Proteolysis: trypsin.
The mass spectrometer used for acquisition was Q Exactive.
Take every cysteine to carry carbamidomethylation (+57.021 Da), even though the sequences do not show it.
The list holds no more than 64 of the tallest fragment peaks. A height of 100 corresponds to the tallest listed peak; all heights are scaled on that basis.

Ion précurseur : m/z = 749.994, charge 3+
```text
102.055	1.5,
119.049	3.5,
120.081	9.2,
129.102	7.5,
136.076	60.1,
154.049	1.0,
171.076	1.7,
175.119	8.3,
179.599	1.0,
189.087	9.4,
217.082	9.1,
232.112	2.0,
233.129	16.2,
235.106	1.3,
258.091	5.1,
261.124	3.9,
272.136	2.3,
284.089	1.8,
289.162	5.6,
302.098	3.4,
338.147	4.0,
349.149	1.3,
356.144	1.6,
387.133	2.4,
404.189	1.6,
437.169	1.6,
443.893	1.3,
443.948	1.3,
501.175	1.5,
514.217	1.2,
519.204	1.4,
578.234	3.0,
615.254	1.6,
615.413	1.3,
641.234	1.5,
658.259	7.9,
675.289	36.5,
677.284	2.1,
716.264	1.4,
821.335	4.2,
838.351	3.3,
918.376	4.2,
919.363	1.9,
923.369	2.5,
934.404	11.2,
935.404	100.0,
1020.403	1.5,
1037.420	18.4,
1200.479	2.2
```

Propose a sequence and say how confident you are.
1. SEFSNKDDNYLPYPCENR 0.99

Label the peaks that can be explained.
- 935.404: y(7)
- 136.076: imm. Y
- 675.289: y(5)
- 1037.420: b(9)
- 233.129: internal PY-CO
- 934.404: y(15)-NH3²⁺
- 189.087: a(2)
- 120.081: imm. F
- 217.082: b(2)
- 175.119: y(1)
- 658.259: y(5)-NH3
- 289.162: y(2)
- 258.091: internal PC
- 918.376: y(7)-NH3
- 338.147: y(5)²⁺
- 261.124: internal PY
- 838.351: y(6)
- 578.234: y(4)
- 923.369: b(8)
- 387.133: internal PCE
- 272.136: y(2)-NH3
- 1200.479: b(10)
- 102.055: imm. E
- 501.175: internal PCEN
- 349.149: internal FSN
- 235.106: internal FS